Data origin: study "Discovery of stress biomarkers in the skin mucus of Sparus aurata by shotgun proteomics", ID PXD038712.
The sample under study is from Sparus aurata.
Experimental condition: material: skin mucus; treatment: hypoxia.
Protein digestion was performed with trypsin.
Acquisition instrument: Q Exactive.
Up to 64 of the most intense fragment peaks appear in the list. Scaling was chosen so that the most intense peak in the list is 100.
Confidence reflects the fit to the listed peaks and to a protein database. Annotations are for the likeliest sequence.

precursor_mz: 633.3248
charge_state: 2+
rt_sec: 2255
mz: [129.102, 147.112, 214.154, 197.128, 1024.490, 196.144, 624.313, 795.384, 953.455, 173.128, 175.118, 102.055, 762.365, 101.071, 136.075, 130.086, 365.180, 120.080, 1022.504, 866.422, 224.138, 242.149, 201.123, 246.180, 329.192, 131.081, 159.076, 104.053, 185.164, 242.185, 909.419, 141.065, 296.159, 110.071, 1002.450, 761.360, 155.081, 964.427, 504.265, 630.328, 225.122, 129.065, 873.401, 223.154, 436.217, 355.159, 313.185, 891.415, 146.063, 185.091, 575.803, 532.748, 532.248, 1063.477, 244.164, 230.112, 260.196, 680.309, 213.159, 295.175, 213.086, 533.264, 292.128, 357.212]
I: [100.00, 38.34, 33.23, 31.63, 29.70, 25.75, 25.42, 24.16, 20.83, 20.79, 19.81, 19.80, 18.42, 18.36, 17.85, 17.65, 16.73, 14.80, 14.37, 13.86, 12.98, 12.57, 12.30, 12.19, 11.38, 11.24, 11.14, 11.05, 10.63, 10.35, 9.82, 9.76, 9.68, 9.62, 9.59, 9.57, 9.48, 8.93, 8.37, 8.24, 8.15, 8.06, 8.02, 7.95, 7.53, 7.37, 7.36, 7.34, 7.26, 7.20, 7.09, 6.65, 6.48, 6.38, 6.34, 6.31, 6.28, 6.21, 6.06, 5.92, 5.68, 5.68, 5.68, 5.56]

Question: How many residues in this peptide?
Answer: The peptide has 11 residues.

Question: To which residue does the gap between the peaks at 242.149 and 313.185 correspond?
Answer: Here the gap is 71.036, a match for alanine (A) with its residue mass of 71.037.

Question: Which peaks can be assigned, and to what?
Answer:
| m/z | ion |
|---|---|
| 147.112 | y1 +K |
| 246.180 | y2 +V |
| 504.265 | y4 +EE |
| 795.384 | y6 +YQ |
| 866.422 | y7 +A |
| 953.455 | y8 +S |
| 1024.490 | y9 +A |
| 242.149 | b2 +QL |
| 313.185 | b3 +A |
| 891.415 | b8 |
| 129.102 | y1-H2O |
| 130.086 | y1-NH3 |
| 357.212 | y3-H2O |
| 224.138 | b2-H2O |
| 225.122 | b2-NH3 |
| 295.175 | b3-H2O |
| 296.159 | b3-NH3 |
| 873.401 | b8-H2O |
| 1002.450 | b9-H2O |
| 101.071 | a1 |
| 214.154 | a2 |
| 624.313 | prec-H2O++ |
| 131.081 | int AS-CO |
| 141.065 | int AS-H2O |
| 159.076 | int AS |
| 230.112 | int ASA |
| 292.128 | int YQ |
| 102.055 | imm E |
| 136.075 | imm Y |

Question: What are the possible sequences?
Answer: QLASAYQEEVK
Assignment confidence: 99%

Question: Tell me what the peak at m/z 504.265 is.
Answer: The peak at m/z 504.265 comes from y4, that is, the last 4 residues (EEVK), charge 1+.